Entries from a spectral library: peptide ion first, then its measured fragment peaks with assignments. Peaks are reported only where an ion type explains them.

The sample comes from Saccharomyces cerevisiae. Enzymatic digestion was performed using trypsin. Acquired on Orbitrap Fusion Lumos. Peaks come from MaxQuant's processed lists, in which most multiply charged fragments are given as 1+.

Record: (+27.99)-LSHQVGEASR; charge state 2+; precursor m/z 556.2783
{1111.550, 1000} parent
{746.380, 482} y7
{618.321, 437} y6
{519.253, 334} y5
{883.439, 289} y8
{494.236, 248} b4
{366.178, 151} b3
{547.273, 144} parent-H2O^2
{729.353, 95} y7-NH3
{593.305, 93} b5
{338.183, 91} a3
{333.189, 76} y3
{348.167, 56} b3-H2O
{728.369, 49} y7-H2O
{970.471, 37} y9
{266.125, 37} int. HQ
{779.369, 33} b7
{466.241, 29} a4
{650.331, 28} b6
{462.231, 23} y4
{225.099, 22} int. SH
{211.108, 18} b2-H2O
{850.405, 17} b8
{262.151, 16} y2
{365.194, 14} int. HQV
{316.162, 13} y3-NH3
{565.310, 13} a5
{575.294, 11} b5-H2O
{364.689, 11} y7-H2O^2
{197.104, 10} int. SH-CO
Probability correct: 0.85

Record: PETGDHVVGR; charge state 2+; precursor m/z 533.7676
{1066.531, 1000} parent
{840.434, 698} y8
{199.108, 314} a2
{567.337, 314} y5
{227.103, 299} b2
{420.720, 271} y8^2
{969.473, 259} y9
{739.384, 253} y7
{524.759, 182} parent-H2O^2
{232.141, 114} y2
{430.276, 108} y4
{331.211, 103} y3
{682.365, 87} y6
{817.380, 73} b8-H2O
{370.197, 69} y7^2
{476.238, 66} y9-H2O^2
Probability correct: 0.99